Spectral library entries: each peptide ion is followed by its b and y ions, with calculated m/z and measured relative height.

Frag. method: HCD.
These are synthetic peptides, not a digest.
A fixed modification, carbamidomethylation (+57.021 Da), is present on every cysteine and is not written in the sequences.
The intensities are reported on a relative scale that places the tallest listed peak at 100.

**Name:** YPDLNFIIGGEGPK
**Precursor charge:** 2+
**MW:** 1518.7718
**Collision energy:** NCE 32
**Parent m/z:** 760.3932
peak	m/e	Int. (%)	annotation
1	147.113	6	y1
2	244.166	19	y2
3	261.123	18	b2
4	301.187	54	y3
5	376.150	60	b3
6	430.230	10	y4
7	487.251	17	y5
8	489.234	15	b4
9	544.273	100	y6
10	603.277	14	b5
11	657.357	100	y7
12	678.862	67	y13^2
13	750.346	11	b6
14	770.441	94	y8
15	863.430	7	b7
16	917.509	69	y9
17	976.514	3	b8
18	1031.552	85	y10
19	1144.636	33	y11
20	1219.599	1	b11
21	1259.663	54	y12
22	1276.621	2	b12
23	1356.716	12	y13
//

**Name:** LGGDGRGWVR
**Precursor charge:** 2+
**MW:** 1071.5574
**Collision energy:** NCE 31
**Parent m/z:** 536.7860
peak	m/e	Int. (%)	annotation
1	171.113	5	b2
2	175.119	35	y1
3	228.134	2	b3
4	274.187	3	y2
5	337.198	1	y5^2
6	343.161	3	b4
7	365.709	100	y6^2
8	423.222	1	y7^2
9	449.730	1	b9^2
10	451.733	3	y8^2
11	460.267	2	y3
12	480.244	6	y9^2
13	517.288	12	y4
14	556.284	5	b6
15	613.305	1	b7
16	799.385	10	b8
17	898.453	20	b9
18	959.481	1	y9
//

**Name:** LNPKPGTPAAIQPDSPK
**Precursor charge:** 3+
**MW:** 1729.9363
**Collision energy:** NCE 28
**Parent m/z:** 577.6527
peak	m/e	Int. (%)	annotation
1	147.113	4	y1
2	228.134	57	b2
3	244.166	13	y2
4	272.142	6	y5^2
5	325.187	4	b3
6	331.198	15	y3
7	403.232	7	b8^2
8	438.751	11	b9^2
9	446.225	3	y4
10	474.269	18	b10^2
11	512.277	40	y10^2
12	530.811	5	b11^2
13	543.277	100	y5
14	639.838	22	y13^2
15	671.336	36	y6
16	703.886	6	y14^2
17	708.404	11	b7
18	752.412	74	y15^2
19	784.420	27	y7
20	809.433	12	y16^2
21	855.457	25	y8
22	876.494	8	b9
23	926.494	12	y9
24	947.531	26	b10
25	1023.547	7	y10
26	1278.669	10	y13
//

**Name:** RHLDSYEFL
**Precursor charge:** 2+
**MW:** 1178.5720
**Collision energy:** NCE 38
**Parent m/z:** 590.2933
peak	m/e	Int. (%)	annotation
1	132.102	29	y1
2	261.643	16	b4^2
3	279.170	31	y2
4	294.167	12	b2
5	305.159	22	b5^2
6	407.251	10	b3
7	451.212	6	b7^2
8	522.278	68	b4
9	609.310	53	b5
10	772.374	47	b6
11	901.416	100	b7
//

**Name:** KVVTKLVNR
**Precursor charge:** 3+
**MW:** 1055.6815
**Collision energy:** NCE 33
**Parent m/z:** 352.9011
peak	m/e	Int. (%)	annotation
1	175.119	59	y1
2	194.619	1	y3^2
3	228.171	3	b2
4	251.161	2	y4^2
5	289.162	33	y2
6	315.208	9	y5^2
7	327.239	5	b3
8	365.732	14	y6^2
9	388.230	100	y3
10	415.266	7	y7^2
11	428.287	4	b4
12	464.801	4	y8^2
13	501.314	93	y4
14	556.382	3	b5
15	629.409	27	y5
16	730.457	40	y6
17	829.525	4	y7
//

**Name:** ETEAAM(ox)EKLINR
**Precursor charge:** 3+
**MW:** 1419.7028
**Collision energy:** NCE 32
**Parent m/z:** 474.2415
peak	m/e	Int. (%)	annotation
1	175.119	18	y1
2	231.098	29	b2
3	289.162	31	y2
4	322.216	6	y5^2
5	386.737	5	y6^2
6	402.246	39	y3
7	460.255	45	y7^2
8	495.774	100	y8^2
9	515.330	66	y4
10	531.292	91	y9^2
11	595.814	37	y10^2
12	643.425	34	y5
13	646.337	8	y11^2
14	772.468	38	y6
//

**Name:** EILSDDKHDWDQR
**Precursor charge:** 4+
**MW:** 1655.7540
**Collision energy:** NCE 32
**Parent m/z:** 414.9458
peak	m/e	Int. (%)	annotation
1	175.119	16	y1
2	243.134	2	b2
3	302.646	1	y4^2
4	303.178	100	y2
5	328.826	1	y7^3
6	360.159	1	y5^2
7	367.169	8	y8^3
8	405.511	3	y9^3
9	418.204	18	y3
10	428.688	27	y6^2
11	434.522	17	y10^3
12	472.216	2	y11^3
13	492.736	13	y7^2
14	527.246	4	b9^2
15	550.249	19	y8^2
16	604.284	26	y4
17	607.763	19	y9^2
18	651.279	43	y10^2
19	707.821	1	y11^2
20	719.311	31	y5
21	856.370	26	y6
22	984.465	1	y7
23	1099.492	1	y8
//

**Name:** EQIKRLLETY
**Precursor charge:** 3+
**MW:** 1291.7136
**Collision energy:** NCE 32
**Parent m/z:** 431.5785
peak	m/e	Int. (%)	annotation
1	182.081	100	y1
2	258.108	26	b2
3	283.129	10	y2
4	328.198	1	b5^2
5	384.740	2	b6^2
6	441.282	3	b7^2
7	505.803	6	b8^2
8	556.327	5	b9^2
9	655.389	4	b5
10	768.473	2	b6
11	881.557	3	b7
12	1010.599	5	b8
//

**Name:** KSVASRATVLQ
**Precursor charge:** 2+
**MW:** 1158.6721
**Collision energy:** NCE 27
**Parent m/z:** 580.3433
peak	m/e	Int. (%)	annotation
1	147.076	80	y1
2	216.134	13	b2
3	260.160	50	y2
4	315.203	7	b3
5	359.229	4	y3
6	386.240	5	b4
7	401.233	4	b8^2
8	450.767	25	b9^2
9	460.277	1	y4
10	472.780	1	y9^2
11	473.272	1	b5
12	507.309	100	b10^2
13	531.314	1	y5
14	629.373	3	b6
15	687.415	3	y6
16	700.410	2	b7
17	774.447	9	y7
18	801.458	5	b8
19	845.484	18	y8
20	900.526	21	b9
21	944.552	19	y9
22	1013.610	32	b10
23	1031.584	44	y10
//

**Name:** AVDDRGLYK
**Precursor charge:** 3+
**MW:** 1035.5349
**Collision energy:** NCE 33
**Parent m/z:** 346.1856
peak	m/e	Int. (%)	annotation
1	147.113	94	y1
2	171.113	18	b2
3	310.176	28	y2
4	318.695	10	y5^2
5	376.208	32	y6^2
6	433.722	36	y7^2
7	480.282	7	y4
8	483.256	10	y8^2
9	557.268	100	b5
10	636.383	6	y5
11	751.410	10	y6
12	866.437	23	y7
//

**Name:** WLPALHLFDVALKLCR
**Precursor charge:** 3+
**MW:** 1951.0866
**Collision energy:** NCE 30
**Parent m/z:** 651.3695
peak	m/e	Int. (%)	annotation
1	175.119	4	y1
2	300.171	15	b2
3	335.150	3	y2
4	380.729	3	y6^2
5	430.263	15	y7^2
6	448.234	14	y3
7	561.310	4	y9^2
8	576.329	15	y4
9	617.852	7	y10^2
10	686.382	34	y11^2
11	689.413	9	y5
12	742.924	11	y12^2
13	760.450	4	y6
14	778.443	11	y13^2
15	826.969	100	y14^2
16	859.518	6	y7
17	883.511	3	y15^2
18	974.545	9	y8
19	1121.614	15	y9
20	1234.698	10	y10
//

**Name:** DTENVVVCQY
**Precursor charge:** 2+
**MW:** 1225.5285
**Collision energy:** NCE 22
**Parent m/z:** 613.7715
peak	m/e	Int. (%)	annotation
1	182.081	100	y1
2	217.082	11	b2
3	310.140	48	y2
4	346.124	4	b3
5	460.167	20	b4
6	470.170	63	y3
7	559.236	67	b5
8	569.239	42	y4
9	658.304	47	b6
10	668.307	45	y5
11	757.373	36	b7
12	1045.462	9	b9
//

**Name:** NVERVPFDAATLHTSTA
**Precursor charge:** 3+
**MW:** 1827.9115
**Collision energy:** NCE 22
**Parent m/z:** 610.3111
peak	m/e	Int. (%)	annotation
1	191.103	16	y2
2	214.119	24	b2
3	299.669	4	b5^2
4	343.161	6	b3
5	348.195	15	b6^2
6	365.690	7	y7^2
7	401.209	10	y8^2
8	421.730	12	b7^2
9	479.243	31	b8^2
10	499.262	6	b4
11	514.762	71	b9^2
12	550.280	31	b10^2
13	600.804	26	b11^2
14	616.301	24	y12^2
15	629.325	18	y6
16	725.875	10	b13^2
17	730.373	49	y7
18	743.886	10	y14^2
19	801.410	35	y8
20	808.407	100	y15^2
21	819.915	18	b15^2
22	842.452	11	b7
23	857.942	8	y16^2
24	870.439	29	b16^2
25	872.447	14	y9
26	957.479	14	b8
27	987.474	14	y10
28	1028.516	8	b9
//